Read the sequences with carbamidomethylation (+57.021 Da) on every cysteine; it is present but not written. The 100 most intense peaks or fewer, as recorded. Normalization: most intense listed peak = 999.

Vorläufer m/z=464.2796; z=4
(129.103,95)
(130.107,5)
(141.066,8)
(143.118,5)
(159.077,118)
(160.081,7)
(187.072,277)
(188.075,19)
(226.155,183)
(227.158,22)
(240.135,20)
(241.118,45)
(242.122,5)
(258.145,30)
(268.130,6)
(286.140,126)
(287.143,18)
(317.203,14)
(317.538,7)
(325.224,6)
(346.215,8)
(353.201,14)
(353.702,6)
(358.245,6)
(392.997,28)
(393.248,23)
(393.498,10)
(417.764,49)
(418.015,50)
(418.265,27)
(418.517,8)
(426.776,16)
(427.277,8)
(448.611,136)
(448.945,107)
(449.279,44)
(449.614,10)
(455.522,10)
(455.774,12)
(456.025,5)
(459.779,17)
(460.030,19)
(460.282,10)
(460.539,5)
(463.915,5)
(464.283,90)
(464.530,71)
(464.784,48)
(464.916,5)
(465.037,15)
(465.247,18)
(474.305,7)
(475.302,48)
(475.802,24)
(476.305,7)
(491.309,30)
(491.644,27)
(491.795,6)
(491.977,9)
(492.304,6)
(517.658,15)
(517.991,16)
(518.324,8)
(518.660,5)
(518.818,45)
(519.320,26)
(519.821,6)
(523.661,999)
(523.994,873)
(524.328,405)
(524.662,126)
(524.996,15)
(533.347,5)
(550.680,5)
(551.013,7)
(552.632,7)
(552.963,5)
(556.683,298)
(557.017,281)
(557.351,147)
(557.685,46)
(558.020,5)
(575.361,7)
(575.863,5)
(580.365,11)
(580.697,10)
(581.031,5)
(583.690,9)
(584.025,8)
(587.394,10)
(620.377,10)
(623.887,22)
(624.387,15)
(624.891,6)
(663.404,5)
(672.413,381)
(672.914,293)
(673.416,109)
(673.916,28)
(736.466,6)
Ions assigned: 474.305 is y4 | 587.394 is y5 +L | 358.245 is y6++ +K | 426.776 is y7++ +H | 475.302 is y8++ +P | 317.203 is y8+++ | 518.818 is y9++ +S | 346.215 is y9+++ | 575.361 is y10++ +L | 623.887 is y11++ +P | 672.413 is y12++ +P | 448.611 is y12+++ | 736.466 is y13++ +K | 491.309 is y13+++ | 523.661 is y14+++ +P | 392.997 is y14++++ | 556.683 is y15+++ +V | 417.764 is y15++++ | 580.365 is y16+++ +A | 187.072 is b2 +DA | 286.140 is b3 +V | 353.201 is b7++ | 663.404 is y12-H2O++ | 268.130 is b3-H2O | 159.077 is a2 | 258.145 is a3 | 459.779 is precursor-H2O++++ | 464.283 is precursor++++ | 226.155 is internal-PK | 325.224 is internal-VPK | 533.347 is internal-PKPPL | 620.377 is internal-PKPPLS | 160.081 is a2 iso1 | 188.075 is b2 iso1 | 227.158 is internal-PK iso1 | 287.143 is b3 iso1 | 317.538 is y8+++ iso1 | 353.702 is b7++ iso1 | 393.248 is y14++++ iso1 | 393.498 is y14++++ iso2 | 418.015 is y15++++ iso1 | 418.265 is y15++++ iso2 | 418.517 is y15++++ iso3 | 427.277 is y7++ iso1 | 448.945 is y12+++ iso1 | 449.279 is y12+++ iso2 | 449.614 is y12+++ iso3 | 460.030 is precursor-H2O++++ iso1 | 460.282 is precursor-H2O++++ iso2 | 464.530 is precursor++++ iso1 | 464.784 is precursor++++ iso2 | 465.037 is precursor++++ iso3 | 475.802 is y8++ iso1 | 476.305 is y8++ iso2 | 491.644 is y13+++ iso1 | 491.977 is y13+++ iso2 | 519.320 is y9++ iso1 | 519.821 is y9++ iso2 | 523.994 is y14+++ iso1 | 524.328 is y14+++ iso2 | 524.662 is y14+++ iso3 | 557.017 is y15+++ iso1 | 557.351 is y15+++ iso2 | 557.685 is y15+++ iso3 | 575.863 is y10++ iso1 | 580.697 is y16+++ iso1 | 581.031 is y16+++ iso2 | 624.387 is y11++ iso1 | 624.891 is y11++ iso2 | 672.914 is y12++ iso1 | 673.416 is y12++ iso2 | 673.916 is y12++ iso3
Interpretation: DAVPKPPLSPHKLSIVR (high)
Formula: C85H144N24O22
Mass error: +0.3 ppm
Bond coverage: 13 of 16
Measured neutral mass: 1853.089 Da

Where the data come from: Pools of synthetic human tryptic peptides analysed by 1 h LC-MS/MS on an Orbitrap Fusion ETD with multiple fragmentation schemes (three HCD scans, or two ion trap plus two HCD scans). The sample: run type: standard. Fragmentation technique: HCD. Material: synthetic peptides.